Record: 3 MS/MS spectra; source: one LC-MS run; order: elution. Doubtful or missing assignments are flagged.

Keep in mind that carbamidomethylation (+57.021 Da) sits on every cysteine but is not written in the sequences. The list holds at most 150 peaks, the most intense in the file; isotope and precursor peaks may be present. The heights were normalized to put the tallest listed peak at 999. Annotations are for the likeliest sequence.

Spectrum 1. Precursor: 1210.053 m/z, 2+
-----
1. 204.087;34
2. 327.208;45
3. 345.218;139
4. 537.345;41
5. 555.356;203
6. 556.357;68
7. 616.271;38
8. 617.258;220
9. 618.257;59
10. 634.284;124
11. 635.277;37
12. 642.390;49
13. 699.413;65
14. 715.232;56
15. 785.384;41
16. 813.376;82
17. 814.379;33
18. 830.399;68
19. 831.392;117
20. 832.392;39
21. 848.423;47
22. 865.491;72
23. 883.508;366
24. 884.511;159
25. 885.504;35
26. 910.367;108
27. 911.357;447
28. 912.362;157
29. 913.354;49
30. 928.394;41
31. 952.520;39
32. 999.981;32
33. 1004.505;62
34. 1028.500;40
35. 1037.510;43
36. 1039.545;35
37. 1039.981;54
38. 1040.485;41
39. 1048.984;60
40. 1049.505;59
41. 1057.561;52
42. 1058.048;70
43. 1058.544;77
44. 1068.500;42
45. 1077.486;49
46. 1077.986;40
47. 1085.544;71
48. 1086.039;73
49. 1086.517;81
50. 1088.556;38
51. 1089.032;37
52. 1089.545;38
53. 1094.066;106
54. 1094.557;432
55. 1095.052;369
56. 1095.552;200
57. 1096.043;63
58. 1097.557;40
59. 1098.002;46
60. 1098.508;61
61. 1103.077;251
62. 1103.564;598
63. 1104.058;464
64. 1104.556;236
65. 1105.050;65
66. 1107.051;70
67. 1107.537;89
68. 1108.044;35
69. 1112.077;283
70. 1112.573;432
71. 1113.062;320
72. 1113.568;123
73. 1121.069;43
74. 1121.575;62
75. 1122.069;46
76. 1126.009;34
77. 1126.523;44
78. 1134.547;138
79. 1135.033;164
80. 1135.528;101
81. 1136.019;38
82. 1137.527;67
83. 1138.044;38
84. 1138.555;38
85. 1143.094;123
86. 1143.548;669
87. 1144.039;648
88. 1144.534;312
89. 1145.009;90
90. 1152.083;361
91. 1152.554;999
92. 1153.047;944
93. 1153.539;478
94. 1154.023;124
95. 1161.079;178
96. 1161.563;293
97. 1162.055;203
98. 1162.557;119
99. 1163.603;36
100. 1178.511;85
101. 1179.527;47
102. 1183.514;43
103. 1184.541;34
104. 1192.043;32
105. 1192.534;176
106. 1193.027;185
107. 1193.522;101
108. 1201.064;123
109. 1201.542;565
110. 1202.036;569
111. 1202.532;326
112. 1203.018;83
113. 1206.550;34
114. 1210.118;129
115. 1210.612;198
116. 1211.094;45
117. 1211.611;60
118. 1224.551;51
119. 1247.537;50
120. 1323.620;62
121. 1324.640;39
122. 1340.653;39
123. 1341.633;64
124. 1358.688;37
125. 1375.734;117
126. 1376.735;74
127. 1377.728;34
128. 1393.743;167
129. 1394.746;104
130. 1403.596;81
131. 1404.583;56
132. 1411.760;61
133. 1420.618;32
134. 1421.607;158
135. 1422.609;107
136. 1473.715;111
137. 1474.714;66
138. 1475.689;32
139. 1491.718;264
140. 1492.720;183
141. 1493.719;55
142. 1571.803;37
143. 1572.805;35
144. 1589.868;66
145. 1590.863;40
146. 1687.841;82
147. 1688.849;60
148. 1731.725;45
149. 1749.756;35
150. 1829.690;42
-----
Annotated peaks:
327.208  y3-H2O
345.218  y3
555.356  y5
556.357  y5 M+1
634.284  b6-H3PO4
642.390  y6
699.413  y7
715.232  b6-NH3
830.399  b8-H3PO4
865.491  y9-H2O
883.508  y9
884.511  y9 M+1
910.367  b8-H2O
911.357  b8-NH3
912.362  b8-NH3 M+1
928.394  b8
952.520  y10-H3PO4
1039.545  y11-H3PO4
1097.557  b11-H3PO4
1137.527  y11
1161.079  prec-H3PO4²⁺
1178.511  b11-NH3
1201.542  prec-NH3²⁺
1202.036  prec-NH3²⁺ M+1
1202.532  prec-NH3²⁺ M+2
1206.550  y12-H2O
1224.551  y12
1393.743  y15-H3PO4
1394.746  y15-H3PO4 M+1
1473.715  y15-H2O
1474.714  y15-H2O M+1
1491.718  y15
1492.720  y15 M+1
1493.719  y15 M+2
1589.868  y17-H3PO4
1590.863  y17-H3PO4 M+1
1687.841  y17
1688.849  y17 M+1
Candidate: QGGR[Label:13C(6)]CS[Phospho]PVPGLSSS[Phospho]PSGSPLHGK[Label:2H(4)]
Assignment confidence: probable
Competing matches: QGGR[Label:13C(6)]CS[Phospho]PVPGLS[Phospho]SSPSGSPLHGK[Label:2H(4)] [outside chance]
These differ only in where the modification sits.
Source protein: BCAS3 microtubule associated cell migration factor (BCAS3, Q9H6U6) | Organism: Homo sapiens | Stretches of unproven order: Q1-S6, P7-V8, P9-L11, S13-S14, P15-S16, P19-L20, H21-K23

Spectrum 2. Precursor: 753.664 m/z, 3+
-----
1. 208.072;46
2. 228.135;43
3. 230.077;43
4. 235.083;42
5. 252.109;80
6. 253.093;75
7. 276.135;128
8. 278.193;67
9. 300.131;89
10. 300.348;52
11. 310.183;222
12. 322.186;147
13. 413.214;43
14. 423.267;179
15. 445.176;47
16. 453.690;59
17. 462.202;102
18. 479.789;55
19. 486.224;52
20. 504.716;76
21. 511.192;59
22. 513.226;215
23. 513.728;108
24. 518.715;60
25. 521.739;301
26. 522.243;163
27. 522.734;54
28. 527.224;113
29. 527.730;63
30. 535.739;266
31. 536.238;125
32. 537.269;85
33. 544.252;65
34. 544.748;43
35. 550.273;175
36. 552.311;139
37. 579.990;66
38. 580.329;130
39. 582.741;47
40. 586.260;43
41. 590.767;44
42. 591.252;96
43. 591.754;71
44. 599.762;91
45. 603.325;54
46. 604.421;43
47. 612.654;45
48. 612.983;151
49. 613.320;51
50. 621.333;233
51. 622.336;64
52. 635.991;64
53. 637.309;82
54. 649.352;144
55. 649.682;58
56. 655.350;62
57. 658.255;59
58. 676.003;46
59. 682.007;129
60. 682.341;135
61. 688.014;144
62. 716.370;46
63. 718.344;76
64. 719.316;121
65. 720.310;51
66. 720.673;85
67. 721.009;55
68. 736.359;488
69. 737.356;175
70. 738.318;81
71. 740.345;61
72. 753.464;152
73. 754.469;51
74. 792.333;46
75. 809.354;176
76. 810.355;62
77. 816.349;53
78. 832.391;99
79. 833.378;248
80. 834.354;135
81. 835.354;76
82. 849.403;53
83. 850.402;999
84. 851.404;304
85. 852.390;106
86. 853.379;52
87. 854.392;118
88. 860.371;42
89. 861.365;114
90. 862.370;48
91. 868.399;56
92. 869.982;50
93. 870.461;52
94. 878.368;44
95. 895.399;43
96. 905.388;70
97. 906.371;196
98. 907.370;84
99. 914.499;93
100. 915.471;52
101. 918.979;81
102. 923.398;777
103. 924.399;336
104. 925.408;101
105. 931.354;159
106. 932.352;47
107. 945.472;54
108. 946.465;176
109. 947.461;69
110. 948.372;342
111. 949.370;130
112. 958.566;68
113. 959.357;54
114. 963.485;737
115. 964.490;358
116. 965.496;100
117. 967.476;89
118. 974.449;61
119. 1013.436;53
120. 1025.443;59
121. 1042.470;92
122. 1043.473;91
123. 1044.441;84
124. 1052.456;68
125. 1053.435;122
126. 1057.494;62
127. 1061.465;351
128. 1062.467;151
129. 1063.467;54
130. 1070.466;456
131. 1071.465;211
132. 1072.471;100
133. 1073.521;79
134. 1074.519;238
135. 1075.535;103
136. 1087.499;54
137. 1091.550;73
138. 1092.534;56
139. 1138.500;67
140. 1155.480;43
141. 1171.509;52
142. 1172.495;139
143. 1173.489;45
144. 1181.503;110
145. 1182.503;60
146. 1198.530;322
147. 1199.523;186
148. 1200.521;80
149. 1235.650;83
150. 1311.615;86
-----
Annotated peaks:
228.135  internal-NL
230.077  internal-DN
276.135  internal-FQ
300.131  b3
310.183  y2
413.214  b4
423.267  y3
453.690  b9-NH3²⁺
462.202  b9²⁺
527.224  b10-NH3²⁺
527.730  b10-NH3²⁺ M+1
535.739  b10²⁺
536.238  b10²⁺ M+1
550.273  b5
552.311  y4
586.260  y9-H2O²⁺
590.767  b11-H2O²⁺
591.252  b11-NH3²⁺
591.754  b11-NH3²⁺ M+1
599.762  b11²⁺
621.333  y5-H3PO4
622.336  y5-H3PO4 M+1
637.309  b6
719.316  y5
736.359  y6-H3PO4
737.356  y6-H3PO4 M+1
792.333  b8-NH3
809.354  b8
810.355  b8 M+1
850.402  y7-H3PO4
851.404  y7-H3PO4 M+1
895.399  a9
905.388  b9-H2O
906.371  b9-NH3
907.370  b9-NH3 M+1
923.398  b9
924.399  b9 M+1
925.408  b9 M+2
931.354  y7-NH3
932.352  y7-NH3 M+1
948.372  y7
949.370  y7 M+1
963.485  y8-H3PO4
964.490  y8-H3PO4 M+1
965.496  y8-H3PO4 M+2
1042.470  a10
1043.473  a10 M+1
1044.441  y8-NH3
1052.456  b10-H2O
1053.435  b10-NH3
1061.465  y8
1062.467  y8 M+1
1063.467  y8 M+2
1070.466  b10
1071.465  b10 M+1
1072.471  b10 M+2
1091.550  y9-H3PO4
1171.509  y9-H2O
1172.495  y9-NH3
1173.489  y9-NH3 M+1
1181.503  b11-NH3
1182.503  b11-NH3 M+1
1198.530  b11
1199.523  b11 M+1
1200.521  b11 M+2
1311.615  b12
Candidate: ANNLHSGDNFQLNDS[Phospho]EIER[Label:13C(6)]
Assignment confidence: secure
Source protein: Oxysterol-binding protein-related protein 8 (OSBPL8, Q9BZF1) | Organism: Homo sapiens | Stretches of unproven order: A1-N3, G7-D8, N13-D14, E18-R19

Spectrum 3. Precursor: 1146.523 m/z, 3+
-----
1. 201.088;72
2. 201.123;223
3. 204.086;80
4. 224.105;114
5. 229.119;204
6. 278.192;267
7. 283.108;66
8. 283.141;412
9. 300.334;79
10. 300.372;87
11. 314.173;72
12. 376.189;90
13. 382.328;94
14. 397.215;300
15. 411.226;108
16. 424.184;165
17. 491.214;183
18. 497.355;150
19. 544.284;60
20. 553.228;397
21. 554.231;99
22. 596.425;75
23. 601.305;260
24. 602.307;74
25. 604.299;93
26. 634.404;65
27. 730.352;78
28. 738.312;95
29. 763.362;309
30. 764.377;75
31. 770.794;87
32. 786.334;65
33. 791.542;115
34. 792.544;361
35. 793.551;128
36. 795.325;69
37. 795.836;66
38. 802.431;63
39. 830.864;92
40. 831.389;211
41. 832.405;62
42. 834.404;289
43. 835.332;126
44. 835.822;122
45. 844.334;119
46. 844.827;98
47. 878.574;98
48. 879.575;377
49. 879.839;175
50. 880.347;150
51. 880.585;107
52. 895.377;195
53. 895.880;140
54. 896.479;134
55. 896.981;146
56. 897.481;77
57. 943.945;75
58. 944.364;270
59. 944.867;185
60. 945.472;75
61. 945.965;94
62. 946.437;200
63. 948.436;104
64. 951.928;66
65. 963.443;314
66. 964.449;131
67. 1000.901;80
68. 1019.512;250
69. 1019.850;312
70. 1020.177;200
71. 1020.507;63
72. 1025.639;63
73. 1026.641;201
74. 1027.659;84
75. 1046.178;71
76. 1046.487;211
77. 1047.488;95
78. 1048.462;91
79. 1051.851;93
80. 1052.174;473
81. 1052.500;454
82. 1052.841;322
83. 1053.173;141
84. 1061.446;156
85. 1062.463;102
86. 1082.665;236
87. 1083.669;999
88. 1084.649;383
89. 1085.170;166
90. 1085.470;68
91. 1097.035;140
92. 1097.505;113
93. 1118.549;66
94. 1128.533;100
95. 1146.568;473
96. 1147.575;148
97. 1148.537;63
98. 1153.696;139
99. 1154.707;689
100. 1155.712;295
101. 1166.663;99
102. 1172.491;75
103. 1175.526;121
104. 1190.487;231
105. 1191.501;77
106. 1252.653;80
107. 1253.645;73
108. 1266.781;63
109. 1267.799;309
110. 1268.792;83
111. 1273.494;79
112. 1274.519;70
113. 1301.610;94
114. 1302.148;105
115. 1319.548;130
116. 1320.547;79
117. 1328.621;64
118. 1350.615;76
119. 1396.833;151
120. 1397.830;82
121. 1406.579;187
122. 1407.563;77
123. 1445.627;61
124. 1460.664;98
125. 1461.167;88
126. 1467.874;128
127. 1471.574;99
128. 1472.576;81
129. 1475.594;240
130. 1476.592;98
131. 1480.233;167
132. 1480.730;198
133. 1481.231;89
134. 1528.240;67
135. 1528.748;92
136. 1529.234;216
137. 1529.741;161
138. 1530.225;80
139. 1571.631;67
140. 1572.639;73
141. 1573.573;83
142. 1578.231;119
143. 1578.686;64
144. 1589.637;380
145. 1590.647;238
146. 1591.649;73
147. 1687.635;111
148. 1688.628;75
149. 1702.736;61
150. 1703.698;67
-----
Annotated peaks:
283.141  b3
314.173  internal-LAE
382.328  y3
411.226  internal-EPLA
424.184  internal-PPGGD
497.355  y4
553.228  internal-PPGGDE
554.231  internal-PPGGDE M+1
596.425  y5
634.404  y12²⁺
738.312  b8
792.544  y7
793.551  y7 M+1
879.575  y8
880.585  y8 M+1
948.436  b10
1026.641  y9
1083.669  y10
1148.537  b12
1154.707  y11
1155.712  y11 M+1
1267.799  y12
1268.792  y12 M+1
1350.615  y24²⁺
1396.833  y13
1397.830  y13 M+1
1467.874  y14
1529.234  y29-H3PO4²⁺
1529.741  y29-H3PO4²⁺ M+1
1578.231  y29²⁺
Candidate: NAPPGGDEPLAETES[Phospho]ES[Phospho]EAELAGFSPVVDVK[Label:2H(4)]K[Label:2H(4)]
Assignment confidence: uncertain
Competing matches: NAPPGGDEPLAET[Phospho]ES[Phospho]ESEAELAGFSPVVDVK[Label:2H(4)]K[Label:2H(4)] [outside chance]; NAPPGGDEPLAET[Phospho]ESES[Phospho]EAELAGFSPVVDVK[Label:2H(4)]K[Label:2H(4)] [outside chance]
These differ only in where the modification sits.
Source protein: Reticulophagy regulator 2 (RETREG2, Q8NC44) | Organism: Homo sapiens

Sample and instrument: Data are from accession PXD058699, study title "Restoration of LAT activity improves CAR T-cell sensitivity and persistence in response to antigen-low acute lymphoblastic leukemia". Species of origin: Homo sapiens. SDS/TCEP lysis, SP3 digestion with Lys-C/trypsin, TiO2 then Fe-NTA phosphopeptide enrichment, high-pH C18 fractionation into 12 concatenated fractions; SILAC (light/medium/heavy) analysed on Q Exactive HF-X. Sample conditions: strain: Jurkat (CD22BBz CAR clone) co-incubated with NALM6; material: cells; time: 15 min co-incubation; extract: phosphopeptides (TiO2 and Fe-NTA enrichment); fraction: high pH fraction 11. The peptides result from digestion with trypsin. Instrument used: Q Exactive HF-X. Fragmentation used: HCD.